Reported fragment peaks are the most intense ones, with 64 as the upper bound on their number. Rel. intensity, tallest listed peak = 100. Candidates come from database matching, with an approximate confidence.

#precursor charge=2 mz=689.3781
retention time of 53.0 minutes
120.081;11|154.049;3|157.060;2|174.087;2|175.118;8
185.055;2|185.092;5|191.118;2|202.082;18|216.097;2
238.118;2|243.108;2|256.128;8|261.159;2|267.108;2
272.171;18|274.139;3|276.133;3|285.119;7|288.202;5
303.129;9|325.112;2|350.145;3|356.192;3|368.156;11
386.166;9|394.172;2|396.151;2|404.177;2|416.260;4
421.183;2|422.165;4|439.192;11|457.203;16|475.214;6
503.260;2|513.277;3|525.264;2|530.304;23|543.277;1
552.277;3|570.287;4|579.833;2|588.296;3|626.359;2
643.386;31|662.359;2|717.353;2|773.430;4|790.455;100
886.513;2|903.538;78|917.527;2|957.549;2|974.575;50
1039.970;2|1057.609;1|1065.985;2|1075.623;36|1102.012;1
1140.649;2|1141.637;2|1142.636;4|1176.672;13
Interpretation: SNTTAIFINQIR, 65%; alternatively SNTTALFINQIR, 35%
Measured neutral mass: 1376.742 Da
Ions assigned for the first candidate:
  120.081 immonium F
  174.087 a2+
  175.118 y1+
  185.055 b2-NH3+
  202.082 b2+
  216.097 internal NT
  243.108 internal NQ
  256.128 internal TTA-H2O
  261.159 internal IF
  274.139 internal TTA
  285.119 b3-H2O+
  288.202 y2+
  303.129 b3+
  356.192 internal INQ
  386.166 b4-H2O+
  404.177 b4+
  416.260 y3+
  457.203 b5-H2O+
  475.214 b5+
  503.260 internal FINQ
  513.277 y4-NH3+
  530.304 y4+
  570.287 b6-H2O+
  579.833 y10-H2O++
  588.296 b6+
  626.359 y5-NH3+
  643.386 y5+
  717.353 b7-H2O+
  773.430 y6-NH3+
  790.455 y6+
  886.513 y7-NH3+
  903.538 y7+
  957.549 y8-NH3+
  974.575 y8+
  1057.609 y9-H2O+
  1075.623 y9+
  1176.672 y10+

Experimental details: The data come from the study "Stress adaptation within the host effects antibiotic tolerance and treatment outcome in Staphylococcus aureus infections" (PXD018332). The sample was prepared from Staphylococcus aureus. Conditions of this sample: extract: insoluble protein fraction, trypsin digest. Proteolytic enzyme: trypsin. Mass spectrometer used: Q Exactive.